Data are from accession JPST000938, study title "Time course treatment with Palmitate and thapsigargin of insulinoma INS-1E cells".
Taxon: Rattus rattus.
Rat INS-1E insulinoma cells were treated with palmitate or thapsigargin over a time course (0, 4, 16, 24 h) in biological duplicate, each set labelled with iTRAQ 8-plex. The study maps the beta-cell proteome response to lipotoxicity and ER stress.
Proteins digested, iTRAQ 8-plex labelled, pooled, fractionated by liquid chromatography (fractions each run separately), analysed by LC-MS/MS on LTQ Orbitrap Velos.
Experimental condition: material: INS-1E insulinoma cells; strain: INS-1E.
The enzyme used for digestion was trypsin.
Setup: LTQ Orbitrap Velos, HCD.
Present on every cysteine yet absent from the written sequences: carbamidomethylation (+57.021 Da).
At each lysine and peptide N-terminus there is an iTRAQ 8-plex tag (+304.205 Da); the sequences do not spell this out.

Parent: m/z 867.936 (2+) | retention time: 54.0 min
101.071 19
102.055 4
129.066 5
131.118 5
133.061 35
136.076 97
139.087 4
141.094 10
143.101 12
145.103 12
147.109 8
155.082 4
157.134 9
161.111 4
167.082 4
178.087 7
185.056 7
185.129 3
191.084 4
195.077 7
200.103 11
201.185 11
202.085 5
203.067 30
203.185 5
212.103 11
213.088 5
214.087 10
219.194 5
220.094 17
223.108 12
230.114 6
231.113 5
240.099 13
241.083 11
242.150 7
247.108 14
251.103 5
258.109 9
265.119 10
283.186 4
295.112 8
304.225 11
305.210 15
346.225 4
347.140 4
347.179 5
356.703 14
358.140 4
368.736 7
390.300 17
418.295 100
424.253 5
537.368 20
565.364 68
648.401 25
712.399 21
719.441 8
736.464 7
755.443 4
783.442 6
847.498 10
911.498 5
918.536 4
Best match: LFM(ox)AQALQEYSN (confidence 99%)
Intensity explained: 71%
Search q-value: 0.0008
Stretches of unproven order: A6-Y10
Annotation: 101.071 = imm. Q, 102.055 = imm. E, 133.061 = y1, 136.076 = imm. Y, 157.134 = int(AL-CO), 185.129 = int(AL), 200.103 = int(AQ), 202.085 = y2-H2O, 203.067 = y2-NH3, 220.094 = y2, 223.108 = int(YS-CO), 230.114 = int(QE-CO), 240.099 = int(QE-H2O), 242.150 = int(LQ), 251.103 = int(YS), 258.109 = int(QE), 295.112 = int(FM(ox)), 305.210 = cleaved tag, 347.140 = int(M(ox)AQ), 390.300 = a1, 418.295 = b1, 537.368 = a2, 565.364 = b2, 648.401 = b3-CH4SO, 712.399 = b3, 719.441 = b4-CH4SO, 755.443 = a4, 783.442 = b4, 847.498 = b5-CH4SO, 911.498 = b5, 918.536 = b6-CH4SO